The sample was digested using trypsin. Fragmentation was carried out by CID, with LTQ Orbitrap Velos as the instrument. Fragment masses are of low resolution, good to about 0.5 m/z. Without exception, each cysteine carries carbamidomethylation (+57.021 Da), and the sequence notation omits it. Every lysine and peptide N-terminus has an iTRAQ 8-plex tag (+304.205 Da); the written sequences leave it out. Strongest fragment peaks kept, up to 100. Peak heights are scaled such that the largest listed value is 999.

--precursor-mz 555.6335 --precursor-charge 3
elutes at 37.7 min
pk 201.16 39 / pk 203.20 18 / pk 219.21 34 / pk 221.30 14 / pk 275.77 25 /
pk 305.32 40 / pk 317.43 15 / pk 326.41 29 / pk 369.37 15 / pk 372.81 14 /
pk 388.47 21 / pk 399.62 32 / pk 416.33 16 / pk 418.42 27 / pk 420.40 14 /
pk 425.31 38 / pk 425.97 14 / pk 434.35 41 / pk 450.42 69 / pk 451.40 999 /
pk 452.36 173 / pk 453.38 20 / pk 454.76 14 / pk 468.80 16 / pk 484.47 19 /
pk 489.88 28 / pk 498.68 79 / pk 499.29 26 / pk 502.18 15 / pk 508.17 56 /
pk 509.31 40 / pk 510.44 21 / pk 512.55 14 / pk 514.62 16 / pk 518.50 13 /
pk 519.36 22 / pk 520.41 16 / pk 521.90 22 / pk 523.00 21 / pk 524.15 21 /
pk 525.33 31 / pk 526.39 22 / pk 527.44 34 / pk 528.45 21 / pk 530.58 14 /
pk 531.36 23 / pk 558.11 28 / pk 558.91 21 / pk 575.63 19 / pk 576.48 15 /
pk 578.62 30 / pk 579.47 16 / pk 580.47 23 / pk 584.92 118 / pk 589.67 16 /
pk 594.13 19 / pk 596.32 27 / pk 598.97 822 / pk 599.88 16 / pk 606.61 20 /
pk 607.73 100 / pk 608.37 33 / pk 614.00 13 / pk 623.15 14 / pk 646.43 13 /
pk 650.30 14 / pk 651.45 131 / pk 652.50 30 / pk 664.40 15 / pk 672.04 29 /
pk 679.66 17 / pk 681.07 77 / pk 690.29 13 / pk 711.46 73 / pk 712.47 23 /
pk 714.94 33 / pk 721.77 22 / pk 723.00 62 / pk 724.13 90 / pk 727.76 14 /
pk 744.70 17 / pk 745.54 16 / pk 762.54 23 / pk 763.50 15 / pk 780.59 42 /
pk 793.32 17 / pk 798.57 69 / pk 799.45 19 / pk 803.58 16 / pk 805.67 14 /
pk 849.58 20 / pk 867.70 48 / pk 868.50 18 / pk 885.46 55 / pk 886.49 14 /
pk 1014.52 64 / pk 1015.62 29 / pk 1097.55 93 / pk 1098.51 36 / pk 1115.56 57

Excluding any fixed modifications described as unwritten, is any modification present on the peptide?
No modification to report.

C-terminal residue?
Lysine, K.

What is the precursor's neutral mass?
The calculation (m/z − 1.00728) × 3 returns 1663.879 Da.

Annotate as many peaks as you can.
275.77  y2++
451.40  y1+
596.32  b3+
598.97  b9-H2O++
607.73  y9++ or b9++
651.45  y3+
652.50  y3+ isotope
711.46  b4+
712.47  b4+ isotope
762.54  y4-H2O+
763.50  y4-H2O+ isotope
780.59  y4+
798.57  b5+
799.45  b5+ isotope
849.58  y5-H2O+
867.70  y5+
885.46  b6+
886.49  b6+ isotope
1014.52  b7+
1015.62  b7+ isotope
1097.55  b8-H2O+
1098.51  b8-H2O+ isotope
1115.56  b8+

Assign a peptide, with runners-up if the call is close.
FGSDSSETVK
Conf.: high, 99%

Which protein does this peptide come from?
Probable ATP-dependent RNA helicase DDX52 (Ddx52, Q99PT0, Rattus norvegicus), residues 35 to 44; number of other genes with the same peptide: 2.